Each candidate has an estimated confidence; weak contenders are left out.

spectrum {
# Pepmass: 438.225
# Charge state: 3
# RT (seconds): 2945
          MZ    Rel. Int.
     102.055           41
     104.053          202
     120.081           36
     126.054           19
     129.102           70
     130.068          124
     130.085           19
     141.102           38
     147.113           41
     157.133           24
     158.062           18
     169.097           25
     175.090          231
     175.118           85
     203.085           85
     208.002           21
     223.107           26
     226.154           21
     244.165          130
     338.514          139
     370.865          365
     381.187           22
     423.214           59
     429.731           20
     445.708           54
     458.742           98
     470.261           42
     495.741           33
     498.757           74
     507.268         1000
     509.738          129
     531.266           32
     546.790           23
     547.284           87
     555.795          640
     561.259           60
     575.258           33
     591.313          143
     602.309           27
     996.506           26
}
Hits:
  MAPPASRAPQMR (very high)
Formula: C54H93N19O15S2
Bonds covered: 7 of 11
Observed mass: 1311.653 Da
Order not shown by the fragments: A5-R7, P9-M11
Marked peaks: 175.12 is y1, 531.27 is y4, 602.31 is y5, 458.74 is y8 2+, 507.27 is y9 2+, 338.51 is y9 3+, 555.80 is y10 2+, 370.87 is y10 3+, 591.31 is y11 2+, 203.09 is b2, 996.51 is y9-NH3, 498.76 is y9-NH3 2+, 546.79 is y10-H2O 2+, 547.28 is y10-NH3 2+, 495.74 is b10-NH3 2+, 561.26 is b11-NH3 2+, 175.09 is a2, 141.10 is int. AP-CO, 169.10 is int. AP, 104.05 is immonium M

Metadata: The study's record names Homo sapiens and Mus musculus. Digested with trypsin. The instrument in this experiment was Q Exactive.